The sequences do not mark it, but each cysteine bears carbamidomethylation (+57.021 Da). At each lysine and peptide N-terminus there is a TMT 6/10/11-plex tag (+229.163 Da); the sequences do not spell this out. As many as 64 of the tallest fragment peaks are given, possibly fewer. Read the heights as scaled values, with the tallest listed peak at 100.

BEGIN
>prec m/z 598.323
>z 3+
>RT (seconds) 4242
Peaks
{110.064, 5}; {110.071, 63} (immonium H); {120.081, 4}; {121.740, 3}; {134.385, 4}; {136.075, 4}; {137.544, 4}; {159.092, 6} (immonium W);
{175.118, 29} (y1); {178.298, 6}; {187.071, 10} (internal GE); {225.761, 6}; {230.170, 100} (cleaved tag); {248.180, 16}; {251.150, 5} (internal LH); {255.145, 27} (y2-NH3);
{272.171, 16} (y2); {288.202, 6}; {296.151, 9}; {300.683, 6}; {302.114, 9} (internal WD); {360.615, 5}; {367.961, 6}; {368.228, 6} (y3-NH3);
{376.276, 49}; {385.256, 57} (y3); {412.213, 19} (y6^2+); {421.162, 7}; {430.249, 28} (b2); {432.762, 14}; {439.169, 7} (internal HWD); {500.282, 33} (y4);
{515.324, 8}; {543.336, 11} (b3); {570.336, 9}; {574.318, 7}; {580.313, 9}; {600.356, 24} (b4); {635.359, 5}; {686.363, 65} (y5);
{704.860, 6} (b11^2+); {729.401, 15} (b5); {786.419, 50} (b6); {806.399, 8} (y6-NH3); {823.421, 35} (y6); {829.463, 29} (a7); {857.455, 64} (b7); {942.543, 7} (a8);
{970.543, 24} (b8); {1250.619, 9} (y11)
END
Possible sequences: {"AELGEGALHWDLPR": 0.99}
Molecular formula: C78[13C]4H126N21[15N]O23
Calculated monoisotopic mass: 1791.9471 Da
Protein's organism: Mus musculus
Observed mass: 1791.947 Da
Order not shown by the fragments: A1-E2

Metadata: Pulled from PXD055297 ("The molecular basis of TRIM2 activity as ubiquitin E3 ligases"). Species listed for the study: Homo sapiens and Mus musculus. Lysis, reduction/alkylation, SP3 trypsin digestion, TMT isobaric labelling, pooling, offline high pH reversed-phase fractionation; nanoLC C18 with DDA on Orbitrap Fusion Lumos, positive mode. Recorded for this sample: method: TMT isobaric labelling, high pH reversed-phase fractionation, nanoLC-MS/MS DDA; fraction: fraction 10. For digestion, trypsin was used. The method of fragmentation was HCD.